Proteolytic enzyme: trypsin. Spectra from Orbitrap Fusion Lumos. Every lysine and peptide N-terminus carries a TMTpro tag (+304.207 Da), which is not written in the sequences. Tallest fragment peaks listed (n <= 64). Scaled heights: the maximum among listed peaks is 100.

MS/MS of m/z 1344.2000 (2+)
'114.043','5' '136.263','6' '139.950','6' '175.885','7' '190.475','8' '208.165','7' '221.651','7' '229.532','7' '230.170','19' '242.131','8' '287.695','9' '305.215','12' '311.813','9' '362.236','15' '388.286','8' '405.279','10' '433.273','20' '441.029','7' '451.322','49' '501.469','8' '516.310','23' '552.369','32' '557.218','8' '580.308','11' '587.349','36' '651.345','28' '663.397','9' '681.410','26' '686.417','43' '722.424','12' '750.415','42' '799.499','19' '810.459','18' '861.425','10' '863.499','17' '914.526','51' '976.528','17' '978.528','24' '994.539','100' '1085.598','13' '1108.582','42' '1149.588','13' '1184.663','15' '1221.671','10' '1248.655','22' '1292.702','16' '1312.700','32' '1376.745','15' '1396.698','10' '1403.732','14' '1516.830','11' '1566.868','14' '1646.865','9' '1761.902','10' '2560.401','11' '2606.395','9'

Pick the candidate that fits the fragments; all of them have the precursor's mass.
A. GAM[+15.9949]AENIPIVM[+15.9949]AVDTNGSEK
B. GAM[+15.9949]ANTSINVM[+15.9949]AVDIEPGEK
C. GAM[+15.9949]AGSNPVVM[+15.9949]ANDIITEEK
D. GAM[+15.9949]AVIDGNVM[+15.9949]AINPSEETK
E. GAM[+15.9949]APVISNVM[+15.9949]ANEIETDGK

Option D. Per candidate, the matched b and y ions number 5 for A, 5 for B, 6 for C, 17 for D and 5 for E.

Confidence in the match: confident, 99%
Annotated peaks: y6 = 994.539, b7-64 = 914.526, y1 = 451.322, b5-64 = 686.417, b5 = 750.415, y7 = 1108.582, b4-64 = 587.349, y2 = 552.369, b4 = 651.345, y3 = 681.410, b7 = 978.528, b3-64 = 516.310, b10 = 1248.655, b2 = 433.273, b6-64 = 799.499, y4 = 810.459, y6-18 = 976.528, b6 = 863.499, y9 = 1292.702, b10-64 = 1184.663, b1 = 362.236, b9 = 1149.588, b9-64 = 1085.598, intact tag = 305.215, a5 = 722.424, b3 = 580.308, a2 = 405.279, y8 = 1221.671, y3-18 = 663.397